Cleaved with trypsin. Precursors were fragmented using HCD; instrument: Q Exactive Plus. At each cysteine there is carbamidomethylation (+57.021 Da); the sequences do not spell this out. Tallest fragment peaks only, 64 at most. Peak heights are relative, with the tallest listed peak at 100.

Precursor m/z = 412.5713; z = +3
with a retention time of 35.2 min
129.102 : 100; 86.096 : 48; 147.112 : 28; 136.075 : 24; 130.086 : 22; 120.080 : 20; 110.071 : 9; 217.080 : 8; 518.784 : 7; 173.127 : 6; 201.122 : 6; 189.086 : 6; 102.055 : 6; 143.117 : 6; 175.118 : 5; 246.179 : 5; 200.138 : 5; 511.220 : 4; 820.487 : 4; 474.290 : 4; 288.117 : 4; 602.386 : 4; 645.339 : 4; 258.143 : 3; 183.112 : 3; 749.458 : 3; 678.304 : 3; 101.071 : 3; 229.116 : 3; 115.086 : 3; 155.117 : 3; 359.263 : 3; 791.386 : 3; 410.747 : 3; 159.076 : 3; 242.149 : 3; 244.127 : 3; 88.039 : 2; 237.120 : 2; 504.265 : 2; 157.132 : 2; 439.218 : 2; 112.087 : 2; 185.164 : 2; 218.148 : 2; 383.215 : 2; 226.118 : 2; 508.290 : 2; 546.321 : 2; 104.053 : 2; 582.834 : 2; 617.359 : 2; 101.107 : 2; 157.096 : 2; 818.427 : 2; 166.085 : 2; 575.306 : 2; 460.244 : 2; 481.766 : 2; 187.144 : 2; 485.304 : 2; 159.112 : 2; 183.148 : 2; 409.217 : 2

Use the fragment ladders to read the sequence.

A precursor at m/z 412.5713 with charge 3+ means a neutral mass of 1234.692 Da.

y ions, from the C-terminus, starting at water plus a proton (19.018):
y1 147.112: +128.094 = K
y2 246.179: +99.067 = V
y3 359.263: +113.084 = L/I
y4 474.290: +115.027 = D
y5 602.386: +128.096 = K
y6 749.458: +147.072 = F
y7 820.487: +71.029 = A
From the last y ion to the intact peptide (MH+): 415.21 = residues left unassigned

Combined: [gap 415.21]AFKDLVK. These steps give only the mass of each gap. L = Leu or Ile.

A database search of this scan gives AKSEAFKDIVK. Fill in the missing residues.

415.21 Da is AKSE, whose residues add up to 415.207.
Peptide mass: 1234.692 Da (calculated).

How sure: 99%
Matched peaks: 86.096 imm. L/I, 88.039 imm. D, 101.107 imm. K, 102.055 imm. E, 120.080 imm. F, 129.102 y1-H2O, 130.086 y1-NH3, 147.112 y1, 183.112 b2-NH3, 200.138 b2, 244.127 b5^2, 246.179 y2, 288.117 int SEA, 359.263 y3, 410.747 y7^2, 439.218 b8^2, 474.290 y4, 518.784 y9^2, 582.834 y10^2, 602.386 y5, 749.458 y6, 820.487 y7